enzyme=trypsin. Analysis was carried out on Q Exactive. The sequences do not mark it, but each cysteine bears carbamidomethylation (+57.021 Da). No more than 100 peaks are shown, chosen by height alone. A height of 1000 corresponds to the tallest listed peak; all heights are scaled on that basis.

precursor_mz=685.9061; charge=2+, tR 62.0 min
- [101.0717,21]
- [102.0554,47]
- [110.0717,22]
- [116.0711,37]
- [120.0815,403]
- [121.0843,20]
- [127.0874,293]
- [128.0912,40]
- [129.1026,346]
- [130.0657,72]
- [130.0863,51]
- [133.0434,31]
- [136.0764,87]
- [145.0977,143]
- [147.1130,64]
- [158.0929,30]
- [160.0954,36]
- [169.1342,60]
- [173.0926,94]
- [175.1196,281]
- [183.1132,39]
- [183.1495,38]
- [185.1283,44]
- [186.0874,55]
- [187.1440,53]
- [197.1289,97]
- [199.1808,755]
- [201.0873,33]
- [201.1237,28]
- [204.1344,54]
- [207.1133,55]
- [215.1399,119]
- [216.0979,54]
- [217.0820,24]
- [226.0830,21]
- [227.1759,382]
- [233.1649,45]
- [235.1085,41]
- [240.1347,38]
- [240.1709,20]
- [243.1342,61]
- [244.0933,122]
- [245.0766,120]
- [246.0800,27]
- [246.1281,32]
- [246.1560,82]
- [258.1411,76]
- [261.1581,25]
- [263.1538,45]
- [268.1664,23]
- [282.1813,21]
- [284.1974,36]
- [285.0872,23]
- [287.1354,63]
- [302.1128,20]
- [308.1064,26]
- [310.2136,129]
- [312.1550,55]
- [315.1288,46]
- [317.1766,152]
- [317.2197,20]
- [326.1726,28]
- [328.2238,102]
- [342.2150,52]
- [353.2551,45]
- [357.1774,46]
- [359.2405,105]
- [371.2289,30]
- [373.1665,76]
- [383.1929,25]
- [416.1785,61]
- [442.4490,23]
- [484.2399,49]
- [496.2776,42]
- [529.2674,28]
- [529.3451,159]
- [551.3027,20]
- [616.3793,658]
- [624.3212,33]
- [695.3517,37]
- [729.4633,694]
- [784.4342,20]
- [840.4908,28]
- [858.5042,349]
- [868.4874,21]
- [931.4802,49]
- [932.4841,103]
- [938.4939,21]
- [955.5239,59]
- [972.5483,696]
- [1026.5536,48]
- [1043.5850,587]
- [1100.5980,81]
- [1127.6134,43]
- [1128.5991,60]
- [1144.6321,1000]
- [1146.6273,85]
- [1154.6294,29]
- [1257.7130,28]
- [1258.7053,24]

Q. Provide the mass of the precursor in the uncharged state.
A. Result 1369.798 Da; calc: (m/z − 1.00728) × 2.

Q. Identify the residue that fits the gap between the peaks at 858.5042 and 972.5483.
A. A residue mass of 114.0429, that of asparagine (N), matches the observed gap of 114.0441.

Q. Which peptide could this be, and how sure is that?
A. ILTANELSGILAR
How sure: confident

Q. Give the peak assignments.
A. 102.0554 immonium E | 145.0977 int. TA-CO | 158.0929 y1-NH3 | 173.0926 int. TA | 175.1196 y1 | 183.1132 int. LS-H2O | 185.1283 int. LA | 186.0874 int. AN | 187.1440 int. LT-CO | 197.1289 int. LT-H2O | 199.1808 a2 | 201.1237 int. LS | 215.1399 int. LT | 216.0979 int. NE-CO | 226.0830 int. NE-H2O | 227.1759 b2 | 243.1342 int. EL | 244.0933 int. NE | 246.1560 y2 | 284.1974 int. GIL | 287.1354 int. TAN | 310.2136 b3-H2O | 315.1288 int. ANE | 328.2238 b3 | 342.2150 y3-NH3 | 357.1774 int. NEL | 359.2405 y3 | 371.2289 int. LSGI | 416.1785 int. TANE | 496.2776 b5-NH3 | 529.3451 y5 | 616.3793 y6 | 729.4633 y7 | 840.4908 y8-H2O | 858.5042 y8 | 955.5239 y9-NH3 | 972.5483 y9 | 1026.5536 y10-NH3 | 1043.5850 y10 | 1127.6134 y11-NH3 | 1144.6321 y11 | 1257.7130 y12 | 1258.7053 y12 isotope